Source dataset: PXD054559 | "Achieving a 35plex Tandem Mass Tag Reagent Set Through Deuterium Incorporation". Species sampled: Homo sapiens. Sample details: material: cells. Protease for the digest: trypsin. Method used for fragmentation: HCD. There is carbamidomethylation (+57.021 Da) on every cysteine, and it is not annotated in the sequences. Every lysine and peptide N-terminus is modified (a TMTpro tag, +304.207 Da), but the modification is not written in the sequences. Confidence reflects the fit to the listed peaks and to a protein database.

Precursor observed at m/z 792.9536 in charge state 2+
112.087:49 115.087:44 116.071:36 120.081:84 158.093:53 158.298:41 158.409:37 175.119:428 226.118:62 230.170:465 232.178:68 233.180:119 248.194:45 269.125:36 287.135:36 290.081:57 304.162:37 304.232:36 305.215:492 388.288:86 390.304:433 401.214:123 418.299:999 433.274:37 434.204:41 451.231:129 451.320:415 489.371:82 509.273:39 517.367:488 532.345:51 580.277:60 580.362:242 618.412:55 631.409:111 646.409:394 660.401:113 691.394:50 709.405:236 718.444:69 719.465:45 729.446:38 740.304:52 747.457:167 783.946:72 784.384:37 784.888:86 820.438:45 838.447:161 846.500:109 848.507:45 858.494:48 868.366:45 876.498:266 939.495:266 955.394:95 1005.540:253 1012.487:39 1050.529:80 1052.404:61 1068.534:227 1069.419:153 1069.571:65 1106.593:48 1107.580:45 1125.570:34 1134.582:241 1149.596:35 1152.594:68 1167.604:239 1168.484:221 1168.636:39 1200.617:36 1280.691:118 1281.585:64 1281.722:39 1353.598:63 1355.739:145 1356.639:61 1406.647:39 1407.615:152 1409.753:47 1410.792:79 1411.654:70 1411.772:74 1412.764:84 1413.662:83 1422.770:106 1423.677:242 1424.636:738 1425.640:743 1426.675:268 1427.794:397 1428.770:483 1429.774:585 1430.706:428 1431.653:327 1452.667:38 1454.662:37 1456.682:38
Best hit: LVETEEEK (confidence 99%)
Modified residues: only the fixed ones | Chemical formula: C57[13C]14H119N11[15N]4O24 | Theoretical neutral mass: 1583.8903 Da | Explained intensity: 40% | Bond coverage: 7 of 7 | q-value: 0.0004 | Measured neutral mass: 1583.893 Da
Peaks accounted for: 451.320 [y1 +K]; 580.362 [y2 +E]; 709.405 [y3 +E]; 838.447 [y4 +E]; 939.495 [y5 +T]; 1068.534 [y6 +E]; 1167.604 [y7 +V]; 418.299 [b1 +L]; 517.367 [b2 +V]; 646.409 [b3 +E]; 747.457 [b4 +T]; 876.498 [b5 +E]; 1005.540 [b6 +E]; 1134.582 [b7 +E]; 691.394 [y3-18]; 820.438 [y4-18]; 1050.529 [y6-18]; 1149.596 [y7-18]; 729.446 [b4-18]; 858.494 [b5-18]; 390.304 [a1]; 489.371 [a2]; 618.412 [a3]; 719.465 [a4]; 848.507 [a5]; 1106.593 [a7]; 783.946 [p-18^2]; 305.215 [intact tag]